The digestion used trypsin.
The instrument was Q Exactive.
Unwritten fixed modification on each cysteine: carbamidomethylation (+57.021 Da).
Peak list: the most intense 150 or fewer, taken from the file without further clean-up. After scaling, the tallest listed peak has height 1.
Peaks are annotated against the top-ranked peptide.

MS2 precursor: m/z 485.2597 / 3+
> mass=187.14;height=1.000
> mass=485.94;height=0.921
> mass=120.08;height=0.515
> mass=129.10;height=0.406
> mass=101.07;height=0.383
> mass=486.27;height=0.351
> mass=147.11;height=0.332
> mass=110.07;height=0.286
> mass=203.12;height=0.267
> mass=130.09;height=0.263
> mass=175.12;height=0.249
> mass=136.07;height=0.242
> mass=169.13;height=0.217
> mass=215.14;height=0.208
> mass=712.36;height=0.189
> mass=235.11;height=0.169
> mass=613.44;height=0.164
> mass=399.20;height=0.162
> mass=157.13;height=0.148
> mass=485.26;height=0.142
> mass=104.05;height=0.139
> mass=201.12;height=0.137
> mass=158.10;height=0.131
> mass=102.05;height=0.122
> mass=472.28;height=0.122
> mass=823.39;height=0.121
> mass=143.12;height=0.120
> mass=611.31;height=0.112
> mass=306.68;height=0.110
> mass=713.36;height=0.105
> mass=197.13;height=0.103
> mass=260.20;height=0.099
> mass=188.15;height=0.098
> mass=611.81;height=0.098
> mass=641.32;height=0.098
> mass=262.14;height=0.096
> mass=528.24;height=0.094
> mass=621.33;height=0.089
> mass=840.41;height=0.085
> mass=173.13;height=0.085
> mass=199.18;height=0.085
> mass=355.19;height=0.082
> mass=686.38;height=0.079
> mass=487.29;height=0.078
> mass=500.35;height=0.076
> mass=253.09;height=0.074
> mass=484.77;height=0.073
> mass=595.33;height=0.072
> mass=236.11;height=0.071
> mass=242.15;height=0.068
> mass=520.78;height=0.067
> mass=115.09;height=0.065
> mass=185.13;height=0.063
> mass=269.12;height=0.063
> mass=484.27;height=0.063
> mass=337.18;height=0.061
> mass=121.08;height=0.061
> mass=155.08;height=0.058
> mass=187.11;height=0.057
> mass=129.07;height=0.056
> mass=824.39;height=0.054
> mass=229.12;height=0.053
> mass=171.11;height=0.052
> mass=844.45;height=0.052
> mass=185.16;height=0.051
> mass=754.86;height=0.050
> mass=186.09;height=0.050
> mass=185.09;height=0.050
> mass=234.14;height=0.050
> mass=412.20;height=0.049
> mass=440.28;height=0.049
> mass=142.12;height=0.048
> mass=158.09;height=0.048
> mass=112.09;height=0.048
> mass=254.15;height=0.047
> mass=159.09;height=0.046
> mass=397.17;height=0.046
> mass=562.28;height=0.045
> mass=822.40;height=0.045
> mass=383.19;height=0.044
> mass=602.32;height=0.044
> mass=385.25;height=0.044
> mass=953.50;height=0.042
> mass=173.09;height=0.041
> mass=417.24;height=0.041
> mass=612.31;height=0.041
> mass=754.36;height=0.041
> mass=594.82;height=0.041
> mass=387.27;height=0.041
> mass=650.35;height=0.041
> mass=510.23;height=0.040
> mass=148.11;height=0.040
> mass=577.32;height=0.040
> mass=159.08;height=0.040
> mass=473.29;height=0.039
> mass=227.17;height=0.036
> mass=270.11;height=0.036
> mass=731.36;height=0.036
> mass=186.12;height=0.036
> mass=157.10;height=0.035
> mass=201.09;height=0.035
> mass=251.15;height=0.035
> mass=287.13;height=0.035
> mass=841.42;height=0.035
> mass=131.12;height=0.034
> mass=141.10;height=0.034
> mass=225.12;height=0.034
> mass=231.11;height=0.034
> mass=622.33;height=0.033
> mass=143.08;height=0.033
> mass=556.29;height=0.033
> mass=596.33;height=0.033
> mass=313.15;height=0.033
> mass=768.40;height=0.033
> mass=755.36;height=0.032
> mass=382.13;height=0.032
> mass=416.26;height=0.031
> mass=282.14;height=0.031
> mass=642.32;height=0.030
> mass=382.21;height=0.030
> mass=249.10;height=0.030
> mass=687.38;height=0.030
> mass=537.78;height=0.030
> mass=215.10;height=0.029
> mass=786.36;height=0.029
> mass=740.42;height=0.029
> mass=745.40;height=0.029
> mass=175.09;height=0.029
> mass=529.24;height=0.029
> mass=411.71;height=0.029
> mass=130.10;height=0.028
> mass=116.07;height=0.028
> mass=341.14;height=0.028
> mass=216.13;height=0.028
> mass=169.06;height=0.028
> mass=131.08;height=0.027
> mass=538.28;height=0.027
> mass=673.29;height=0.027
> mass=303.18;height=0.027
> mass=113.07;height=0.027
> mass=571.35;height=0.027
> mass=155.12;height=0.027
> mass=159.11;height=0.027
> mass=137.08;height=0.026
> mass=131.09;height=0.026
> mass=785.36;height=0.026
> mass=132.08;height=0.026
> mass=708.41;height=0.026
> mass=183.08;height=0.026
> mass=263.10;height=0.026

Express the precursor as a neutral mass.
From (m/z − 1.00728) × 3 we get 1452.757 Da.

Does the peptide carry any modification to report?
The answer is no.

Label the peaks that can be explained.
101.07 imm. Q
102.05 imm. E
110.07 imm. H
129.10 y1-H2O
130.09 y1-NH3
130.10 y1-H2O 13C
131.09 y1-NH3 13C
147.11 y1
148.11 y1 13C
187.14 a2
188.15 a2 13C
197.13 b2-H2O
215.14 b2
262.14 y2
269.12 internal QGT-H2O
287.13 internal QGT
382.13 internal EHD
382.21 b4-H2O
383.19 b4-NH3
399.20 y3
411.71 y7-H2O^2
412.20 y7-NH3^2
485.26 precursor^3
510.23 y4-H2O
528.24 y4
529.24 y4 13C
556.29 y10^2
611.31 y11-H2O^2
611.81 y11-H2O^2 13C
612.31 y11-H2O^2 13C2
641.32 y5
642.32 y5 13C
712.36 y6
713.36 y6 13C
822.40 y7-H2O
823.39 y7-NH3
824.39 y7-NH3 13C
840.41 y7
841.42 y7 13C
953.50 y8

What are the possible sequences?
TLQGTIQALEHDK, 99%

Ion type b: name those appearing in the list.
b2.